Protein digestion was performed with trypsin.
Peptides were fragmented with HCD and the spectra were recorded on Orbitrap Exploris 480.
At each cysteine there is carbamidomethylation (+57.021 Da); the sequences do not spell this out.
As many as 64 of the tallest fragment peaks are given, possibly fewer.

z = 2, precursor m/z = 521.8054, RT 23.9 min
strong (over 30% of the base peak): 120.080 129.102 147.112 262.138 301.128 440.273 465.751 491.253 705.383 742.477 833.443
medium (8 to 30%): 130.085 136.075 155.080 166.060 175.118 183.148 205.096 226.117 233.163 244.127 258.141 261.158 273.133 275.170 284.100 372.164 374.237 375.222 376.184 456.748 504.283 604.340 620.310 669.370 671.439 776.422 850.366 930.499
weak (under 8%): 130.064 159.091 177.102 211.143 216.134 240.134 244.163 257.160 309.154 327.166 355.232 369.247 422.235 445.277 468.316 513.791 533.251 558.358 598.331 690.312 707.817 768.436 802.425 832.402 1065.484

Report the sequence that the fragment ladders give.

The neutral mass of the precursor (m/z 521.8054, 2+) is 1041.596 Da.

The y series goes from the C-terminus, and its starting value is water plus a proton (19.018):
y1 147.112: +128.094 = K
y2 275.170: +128.058 = Q
y3 374.237: +99.067 = V
y4 445.277: +71.040 = A
y5 558.358: +113.081 = L/I
y6 671.439: +113.081 = L/I
y7 742.477: +71.038 = A
Intact peptide (MH+) less the final y ion: 300.13 = tentatively H + Y, or N + W, order unknown

Beginning at a proton (1.007), read the b ions from the N-terminus:
b2 301.128: +300.121 = tentatively H + Y, or N + W, order unknown
b3 372.164: +71.036 = A
b5 598.331: +226.167 = maybe L/I + L/I
b6 669.370: +71.039 = A
b7 768.436: +99.066 = V
MH+ - H2O - last b ion: 256.16 = tentatively K + Q, order unknown

Partial sequence: [300.121 Da]ALLAVQK. Leu and Ile weigh the same, so both are written L.

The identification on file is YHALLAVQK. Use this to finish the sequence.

- YH: calculated 300.122, observed 300.121
Total: 1041.597 Da calculated, 1041.596 Da from the precursor.

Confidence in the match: 99%
Marked peaks: 129.102 (y1-18); 130.085 (y1-17); 136.075 (imm Y); 147.112 (y1); 257.160 (y2-18); 258.141 (y2-17); 273.133 (a2); 275.170 (y2); 301.128 (b2); 369.247 (int(ALLA)); 372.164 (b3); 374.237 (y3); 440.273 (y8^2); 445.277 (y4); 558.358 (y5); 598.331 (b5); 669.370 (b6); 671.439 (y6); 742.477 (y7); 768.436 (b7)